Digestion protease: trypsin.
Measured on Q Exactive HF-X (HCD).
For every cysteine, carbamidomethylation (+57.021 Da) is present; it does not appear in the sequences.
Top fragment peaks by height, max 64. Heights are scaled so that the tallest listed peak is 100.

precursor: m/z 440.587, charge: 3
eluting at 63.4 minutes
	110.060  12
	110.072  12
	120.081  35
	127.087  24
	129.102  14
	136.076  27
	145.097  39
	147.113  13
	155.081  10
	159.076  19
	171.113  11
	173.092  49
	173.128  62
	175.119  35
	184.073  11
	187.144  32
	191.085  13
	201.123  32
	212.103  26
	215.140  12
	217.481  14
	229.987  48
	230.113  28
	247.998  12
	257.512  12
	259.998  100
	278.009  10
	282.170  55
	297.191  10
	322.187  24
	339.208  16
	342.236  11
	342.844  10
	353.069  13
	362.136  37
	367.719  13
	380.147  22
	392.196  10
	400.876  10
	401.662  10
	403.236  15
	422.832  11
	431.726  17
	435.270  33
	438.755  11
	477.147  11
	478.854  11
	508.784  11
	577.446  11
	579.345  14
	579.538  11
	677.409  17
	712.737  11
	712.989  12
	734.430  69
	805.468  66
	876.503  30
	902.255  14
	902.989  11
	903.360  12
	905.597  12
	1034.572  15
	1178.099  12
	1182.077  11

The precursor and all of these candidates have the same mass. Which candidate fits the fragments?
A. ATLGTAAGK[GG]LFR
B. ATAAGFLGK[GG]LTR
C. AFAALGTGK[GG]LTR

Answer: A

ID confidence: almost certain, 99%
Fragment matches: imm F 120.081, a2 145.097, b2-H2O 155.081, b2 173.092, y1 175.119, int(GTA-H2O) 212.103, int(GTA) 230.113, y2 322.187, y4++ 339.208, y5++ 367.719, y6++ 403.236, y3 435.270, y7++ 438.755, y9-H2O++ 508.784, y4 677.409, y5 734.430, y6 805.468, y7 876.503, y9 1034.572